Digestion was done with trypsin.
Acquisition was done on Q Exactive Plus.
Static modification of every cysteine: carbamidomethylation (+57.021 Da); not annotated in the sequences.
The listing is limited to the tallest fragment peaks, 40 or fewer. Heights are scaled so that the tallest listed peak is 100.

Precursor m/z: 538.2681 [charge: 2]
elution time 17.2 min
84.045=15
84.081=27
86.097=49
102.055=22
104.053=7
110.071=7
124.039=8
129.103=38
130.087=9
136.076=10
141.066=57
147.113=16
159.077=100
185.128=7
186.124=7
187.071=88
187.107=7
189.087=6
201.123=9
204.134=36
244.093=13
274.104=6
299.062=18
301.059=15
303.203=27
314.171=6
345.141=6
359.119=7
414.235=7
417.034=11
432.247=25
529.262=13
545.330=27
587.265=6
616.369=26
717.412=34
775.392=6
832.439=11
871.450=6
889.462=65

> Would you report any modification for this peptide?
None to report.

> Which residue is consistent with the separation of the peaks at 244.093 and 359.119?
The distance between the peaks is 115.026, which fits the residue mass of aspartate (D), 115.027.

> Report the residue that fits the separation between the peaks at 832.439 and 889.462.
It works out to 57.023, which fits glycine (G) (residue mass 57.021).

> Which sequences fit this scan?
GEGDTAIEVGK, probability 99%

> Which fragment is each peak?
y1 147.113, y2 204.134, y3 303.203, y4 432.247, y5 545.330, y6 616.369, y7 717.412, y8 832.439, y9 889.462, b2 187.071, b3 244.093, b4 359.119, y1-H2O 129.103, y1-NH3 130.087, y2-H2O 186.124, y2-NH3 187.107, y4-H2O 414.235, y9-H2O 871.450, a2 159.077, precursor-H2O++ 529.262, internal AI 185.128, internal GDT 274.104, internal AIE 314.171, internal GDTA 345.141, imm E-H2O 84.045, imm K-NH3 84.081, imm L/I 86.097, imm E 102.055

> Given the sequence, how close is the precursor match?
By calculation the m/z is 538.2669, which means an error of +2.2 ppm.